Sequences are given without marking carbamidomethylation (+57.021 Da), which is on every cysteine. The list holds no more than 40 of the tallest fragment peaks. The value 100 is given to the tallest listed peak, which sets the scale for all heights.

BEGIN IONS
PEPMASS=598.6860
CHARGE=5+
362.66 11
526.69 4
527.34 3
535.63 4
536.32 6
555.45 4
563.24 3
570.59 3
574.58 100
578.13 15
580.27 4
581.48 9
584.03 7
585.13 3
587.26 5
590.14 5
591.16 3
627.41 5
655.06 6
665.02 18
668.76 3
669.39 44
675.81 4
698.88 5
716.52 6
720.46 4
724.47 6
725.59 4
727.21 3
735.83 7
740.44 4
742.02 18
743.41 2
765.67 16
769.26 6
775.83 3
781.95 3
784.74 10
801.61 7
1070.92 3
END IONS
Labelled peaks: none made
Candidates: none found
Neutral mass: 2988.394 Da

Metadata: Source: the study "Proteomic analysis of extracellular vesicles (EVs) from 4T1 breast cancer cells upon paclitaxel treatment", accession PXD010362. The sample was prepared from Mus musculus. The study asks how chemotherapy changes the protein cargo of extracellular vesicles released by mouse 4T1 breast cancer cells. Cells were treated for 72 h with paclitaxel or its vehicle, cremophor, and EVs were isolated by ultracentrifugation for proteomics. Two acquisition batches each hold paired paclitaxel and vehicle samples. Experimental condition: strain: 4T1; material: extracellular vesicles; treatment: vehicle (cremophor); time: 72 h; medium: EV-depleted medium with 5% FBS. The peptides were measured on LTQ Orbitrap Elite. Low-resolution MS/MS; allow 0.5 m/z on fragment masses.